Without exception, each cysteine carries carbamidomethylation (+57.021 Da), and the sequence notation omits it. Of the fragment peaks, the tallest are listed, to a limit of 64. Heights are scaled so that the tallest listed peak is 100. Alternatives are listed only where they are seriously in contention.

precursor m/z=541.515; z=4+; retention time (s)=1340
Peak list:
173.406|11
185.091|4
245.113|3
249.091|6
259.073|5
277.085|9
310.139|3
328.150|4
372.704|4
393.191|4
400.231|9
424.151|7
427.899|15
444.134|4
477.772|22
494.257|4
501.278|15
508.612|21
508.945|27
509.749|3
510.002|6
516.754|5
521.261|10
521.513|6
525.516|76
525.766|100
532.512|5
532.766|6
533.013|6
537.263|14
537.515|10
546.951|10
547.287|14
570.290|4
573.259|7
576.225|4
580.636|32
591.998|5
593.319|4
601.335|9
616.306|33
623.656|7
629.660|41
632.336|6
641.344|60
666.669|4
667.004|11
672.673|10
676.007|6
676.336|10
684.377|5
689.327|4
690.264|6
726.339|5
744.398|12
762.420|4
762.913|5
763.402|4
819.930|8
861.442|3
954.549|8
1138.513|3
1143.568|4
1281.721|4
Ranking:
1. M(+15.99)EFTDGGKPTEPLKDTGPAR - 0.99
Mods: oxidation on M1
Chemical formula: C92H147N25O33S
Taxon: Ferrimicrobium acidiphilum
Observed mass: 2162.031 Da
Cleavage: one end was not made by the enzyme
Fragment matches:
* 525.77 = parent-CH4SO(4+) isotope
* 525.52 = parent-CH4SO(4+)
* 641.34 = y12(2+)
* 629.66 = y18(3+)
* 616.31 = y6
* 580.64 = y17(3+)
* 508.95 = y15(3+) isotope
* 477.77 = y9(2+)
* 508.61 = y15(3+)
* 501.28 = y5
* 427.90 = y12(3+)
* 547.29 = y16(3+) isotope
* 537.26 = parent-NH3(4+)
* 744.40 = y7
* 672.67 = y19(3+)
* 546.95 = y16(3+)
* 537.52 = parent-NH3(4+) isotope
* 277.09 = b2
* 400.23 = y4
* 819.93 = y16(2+)
* 424.15 = b3
* 249.09 = a2
* 632.34 = y12-H2O(2+)
* 259.07 = b2-H2O
* 328.15 = int PTE
* 372.70 = y7(2+)
* 762.42 = y15(2+)
* 310.14 = int PTE-H2O
* 861.44 = y17-H2O(2+)

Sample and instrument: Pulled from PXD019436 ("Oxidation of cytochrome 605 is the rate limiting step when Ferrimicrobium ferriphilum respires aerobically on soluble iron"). The sample originates from Ferrimicrobium acidiphilum DSM 19497. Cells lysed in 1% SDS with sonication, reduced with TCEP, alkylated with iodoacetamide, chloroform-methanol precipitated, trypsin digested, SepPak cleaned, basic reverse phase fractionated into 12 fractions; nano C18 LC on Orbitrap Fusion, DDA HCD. Sample conditions: strain: DSM 19497; material: cells. The protease here was trypsin. Fragment spectra were generated by HCD and measured on Orbitrap Fusion.